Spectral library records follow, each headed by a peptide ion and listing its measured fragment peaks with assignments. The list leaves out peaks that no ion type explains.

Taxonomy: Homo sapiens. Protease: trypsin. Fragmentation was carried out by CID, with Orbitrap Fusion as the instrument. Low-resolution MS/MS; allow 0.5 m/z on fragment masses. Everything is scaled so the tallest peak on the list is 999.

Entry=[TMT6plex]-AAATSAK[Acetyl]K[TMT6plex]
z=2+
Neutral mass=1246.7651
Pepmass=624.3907
Product m/z   INTENSITY         Ion
      273.2         286          a1
      301.3         609          b1
      344.3         220          a2
      372.2         744          b2
      376.2         794          y1
      415.3         139          a3
      443.2         755          b3
      516.3          83          a4
      526.4          75      b4-H2O
      544.3         590          b4
      546.4         910          y2
      613.3          81      b5-H2O
      615.3         828     p-H2O^2
      617.3         378          y3
      631.3         207          b5
      684.3         131      b6-H2O
      702.4         350          b6
      704.4         837          y4
      805.4         999          y5
      806.5          88        y5+i
      872.5         537          b7
      876.5         880          y6
      947.7         971          y7
Probability correct: 0.99

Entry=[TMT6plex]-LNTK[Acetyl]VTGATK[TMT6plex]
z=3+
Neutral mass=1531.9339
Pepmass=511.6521
Product m/z   INTENSITY         Ion
      344.8         669    y5-H2O^2
      364.8         292        b4^2
      376.3         494          y1
      394.4         163    y6-H2O^2
      414.4         715        b5^2
      455.8         222    b6-H2O^2
      464.9         999        b6^2
      477.4         449          y2
      478.4         152        y2+i
      484.4         878    b7-H2O^2
      493.4         509        b7^2
      528.9         568        b8^2
      548.5         175          y3
      579.5         760        b9^2
      605.4         236          y4
      728.4         236          b4
      827.5         355          b5
Probability correct: 0.99

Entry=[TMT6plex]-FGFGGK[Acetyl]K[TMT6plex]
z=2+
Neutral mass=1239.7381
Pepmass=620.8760
Product m/z   INTENSITY         Ion
      349.2         210          a1
      376.3         512          y1
      377.2         426          b1
      434.2         227          b2
      553.2         176          a3
      581.2         453          b3
      603.2         462          y3
      612.0         720     p-H2O^2
      638.3         183          b4
      660.3         531          y4
      807.4         257          y5
      864.5         999          y6
      865.6         229        y6+i
Probability correct: 0.99